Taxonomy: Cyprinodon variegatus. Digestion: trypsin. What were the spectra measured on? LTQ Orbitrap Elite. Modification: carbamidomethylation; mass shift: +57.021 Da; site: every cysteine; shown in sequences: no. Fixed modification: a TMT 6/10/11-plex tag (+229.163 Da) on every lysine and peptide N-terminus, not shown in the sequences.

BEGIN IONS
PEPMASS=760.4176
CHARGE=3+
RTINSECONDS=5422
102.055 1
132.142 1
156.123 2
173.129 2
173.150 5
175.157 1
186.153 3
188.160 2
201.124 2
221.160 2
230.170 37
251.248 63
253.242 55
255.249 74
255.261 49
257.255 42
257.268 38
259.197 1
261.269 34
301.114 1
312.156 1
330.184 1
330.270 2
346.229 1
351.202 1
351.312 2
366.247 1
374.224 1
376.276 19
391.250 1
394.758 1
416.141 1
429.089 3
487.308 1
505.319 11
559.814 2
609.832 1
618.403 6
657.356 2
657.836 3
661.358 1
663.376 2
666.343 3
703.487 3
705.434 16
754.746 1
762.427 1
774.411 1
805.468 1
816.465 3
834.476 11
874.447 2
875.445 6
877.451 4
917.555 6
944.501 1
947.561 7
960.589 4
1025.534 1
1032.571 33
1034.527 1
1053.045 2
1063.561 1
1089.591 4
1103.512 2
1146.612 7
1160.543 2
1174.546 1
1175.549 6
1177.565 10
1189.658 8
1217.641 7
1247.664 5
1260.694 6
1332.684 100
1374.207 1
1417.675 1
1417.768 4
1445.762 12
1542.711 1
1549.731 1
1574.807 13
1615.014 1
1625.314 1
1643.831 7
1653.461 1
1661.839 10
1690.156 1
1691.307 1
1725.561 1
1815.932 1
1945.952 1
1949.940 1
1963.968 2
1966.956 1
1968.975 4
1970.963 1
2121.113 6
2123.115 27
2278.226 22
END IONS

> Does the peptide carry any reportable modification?
Modifications to report: none.

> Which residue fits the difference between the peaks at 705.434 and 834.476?
They sit 129.042 apart, and that matches glutamate (E) (residue mass 129.043).

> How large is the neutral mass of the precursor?
The expression (m/z − 1.00728) × 3 evaluates to 2278.231 Da.

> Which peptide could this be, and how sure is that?
GSKGEDGGADIESLEK 0.99

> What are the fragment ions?
  376.276 y(1)
  505.319 y(2)
  618.403 y(3)
  705.434 y(4)
  834.476 y(5)
  947.561 y(6)
  1247.664 y(10)
  374.224 b(2)
  366.247 b(3)²⁺
  394.758 b(4)²⁺
  917.555 b(5)
  1032.571 b(6)
  1089.591 b(7)
  1146.612 b(8)
  1217.641 b(9)
  1332.684 b(10)
  1445.762 b(11)
  1574.807 b(12)
  1661.839 b(13)
  487.308 y(2)-H2O
  816.465 y(5)-H2O
  944.501 y(14)-H2O²⁺
  657.836 b(10)-H2O²⁺
  1643.831 b(13)-H2O
  259.197 a(1)
  346.229 a(2)
  703.487 a(3)
  1189.658 a(9)
  1417.768 a(11)
  754.746 precursor-NH3³⁺
  301.114 int(DGGA)
  102.055 Imm-E
  230.170 cleaved tag

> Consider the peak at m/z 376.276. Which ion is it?
The peak at m/z 376.276 comes from y(1), that is, the last residue (K), charge 1+.

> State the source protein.
Signal recognition particle receptor subunit beta (A0A3Q2CDM0), residues 246 to 261.

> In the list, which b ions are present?
b2, b3, b4, b5, b6, b7, b8, b9, b10, b11, b12 and b13.

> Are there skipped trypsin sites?
Yes, 1: after K3.